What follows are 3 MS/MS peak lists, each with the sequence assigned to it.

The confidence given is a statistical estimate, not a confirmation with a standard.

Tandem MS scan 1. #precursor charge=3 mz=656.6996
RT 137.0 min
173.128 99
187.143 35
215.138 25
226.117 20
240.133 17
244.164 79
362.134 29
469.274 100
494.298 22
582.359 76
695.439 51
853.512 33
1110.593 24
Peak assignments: 244.16 = y2 +PK | 469.27 = y4 +PQ | 582.36 = y5 +L | 695.44 = y6 +L | 853.51 = y8 +SA | 215.14 = b2 +TI | 187.14 = a2 | 226.12 = internal-PQ
Call: TILQGSGEGTGLSALLPQPK via the M+1 peak (confidence 0.90)
PTMs: none

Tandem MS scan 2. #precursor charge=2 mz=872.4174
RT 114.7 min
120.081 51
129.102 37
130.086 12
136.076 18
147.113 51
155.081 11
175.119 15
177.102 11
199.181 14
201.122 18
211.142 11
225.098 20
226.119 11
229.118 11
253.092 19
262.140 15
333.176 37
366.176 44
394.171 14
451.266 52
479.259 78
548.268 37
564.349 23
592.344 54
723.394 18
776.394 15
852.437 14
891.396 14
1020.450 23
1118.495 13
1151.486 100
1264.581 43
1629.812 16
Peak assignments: 147.11 = y1 +K | 262.14 = y2 +D | 333.18 = y3 +A | 548.27 = y5 +TN | 891.40 = y8 +DLD | 1020.45 = y9 +E | 1151.49 = y10 +M | 1264.58 = y11 +I | 479.26 = b4 | 592.34 = b5 +I | 723.39 = b6 +M | 852.44 = b7 +E | 129.10 = y1-H2O | 130.09 = y1-NH3 | 199.18 = a2 | 451.27 = a4 | 564.35 = a5 | 201.12 = internal-ID-CO | 225.10 = internal-DH-CO | 229.12 = internal-ID | 253.09 = internal-DH | 366.18 = internal-IDH
Call: IIDHIMEDLDTNADK via the M+1 peak (confidence 0.99)
PTMs: none | Source protein: Protein S100 (S100A9, F7F8G8)

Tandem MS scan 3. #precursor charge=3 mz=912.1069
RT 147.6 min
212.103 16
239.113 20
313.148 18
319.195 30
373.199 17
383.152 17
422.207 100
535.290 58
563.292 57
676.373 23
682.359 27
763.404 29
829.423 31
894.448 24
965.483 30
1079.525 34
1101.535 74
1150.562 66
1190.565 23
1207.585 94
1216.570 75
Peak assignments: 319.20 = y3 +TAK | 422.21 = y4 +C | 535.29 = y5 +I | 682.36 = y6 +F | 829.42 = y7 +F | 1101.54 = y10 +GSQ | 239.11 = b2 +HT | 563.29 = b6 | 676.37 = b7 +L | 763.40 = b8 +S | 894.45 = b9 +M | 965.48 = b10 +A | 1079.53 = b11 +N | 1150.56 = b12 +A | 1207.59 = b13 +G | 373.20 = b8-H2O²⁺ | 1190.57 = b13-NH3 | 212.10 = internal-PN | 313.15 = internal-PNT
Call: HTGPGILSMANAGPNTNGSQFFICTAK (confidence 0.99)
PTMs: none

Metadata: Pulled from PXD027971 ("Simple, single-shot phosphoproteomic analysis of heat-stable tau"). Species in the dataset: Macaca mulatta and Rattus norvegicus. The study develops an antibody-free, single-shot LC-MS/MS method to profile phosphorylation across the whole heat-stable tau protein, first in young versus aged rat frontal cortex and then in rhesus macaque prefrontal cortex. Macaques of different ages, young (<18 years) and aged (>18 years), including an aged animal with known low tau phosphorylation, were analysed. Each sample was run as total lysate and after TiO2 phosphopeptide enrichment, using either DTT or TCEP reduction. Sample conditions: material: dorsolateral prefrontal cortex; time: 19.5 years of age; age group: aged, low tau phosphorylation; extract: heat-stable fraction, total lysate (unenriched). Digestion was done with trypsin. Spectrometer: Q Exactive.